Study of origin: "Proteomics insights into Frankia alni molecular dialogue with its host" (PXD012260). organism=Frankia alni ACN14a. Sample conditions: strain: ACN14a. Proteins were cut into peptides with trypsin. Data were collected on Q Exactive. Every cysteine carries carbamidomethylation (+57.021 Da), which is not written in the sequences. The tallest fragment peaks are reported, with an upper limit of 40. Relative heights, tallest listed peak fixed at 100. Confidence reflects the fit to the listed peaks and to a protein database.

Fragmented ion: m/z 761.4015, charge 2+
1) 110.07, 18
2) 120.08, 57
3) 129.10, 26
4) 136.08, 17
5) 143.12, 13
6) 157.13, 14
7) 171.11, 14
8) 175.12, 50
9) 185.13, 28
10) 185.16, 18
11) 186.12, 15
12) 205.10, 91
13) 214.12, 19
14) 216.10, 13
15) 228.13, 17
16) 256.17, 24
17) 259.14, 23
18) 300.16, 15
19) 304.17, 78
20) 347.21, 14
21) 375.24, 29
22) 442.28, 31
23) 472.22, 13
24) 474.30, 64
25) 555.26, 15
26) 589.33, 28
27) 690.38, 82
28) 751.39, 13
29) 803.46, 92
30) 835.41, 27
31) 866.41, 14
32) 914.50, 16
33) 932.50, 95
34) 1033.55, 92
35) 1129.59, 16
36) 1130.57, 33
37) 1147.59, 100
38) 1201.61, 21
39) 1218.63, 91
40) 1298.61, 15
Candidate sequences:
1. FGVANTELTDVSLR, near certain
Molecular formula: C66H108N18O23
Calculated monoisotopic mass: 1520.7835 Da
Mass error: +3.3 ppm
Matched intensity: 74%
Bond coverage: 10 of 13
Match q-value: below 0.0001
From protein: ABC Phosphate-transporting ATPase (FRAAL0788, Q0RSK5)
Neutral mass: 1520.788 Da
Residues whose order the peaks leave open: F1-G2, V11-L13
Ions assigned: {"120.08": "Imm-F", "143.12": "int. VA-28", "171.11": "int. VA", "175.12": "y1", "205.10": "b2", "216.10": "int. NT", "228.13": "int. GVA", "304.17": "b3", "472.22": "b5-17", "474.30": "y4", "589.33": "y5", "690.38": "y6", "803.46": "y7", "914.50": "y8-18", "932.50": "y8", "1033.55": "y9", "1129.59": "y10-18", "1130.57": "y10-17", "1147.59": "y10", "1201.61": "y11-17", "1218.63": "y11"}
Probably mixed in: LAAALEEDAVGFEVDGHDPVAR, charge 3, m/z 761.04; its peaks: b2 185.13, b3 256.17, y4 442.28, y7 751.39, y8 866.41, y12 1298.61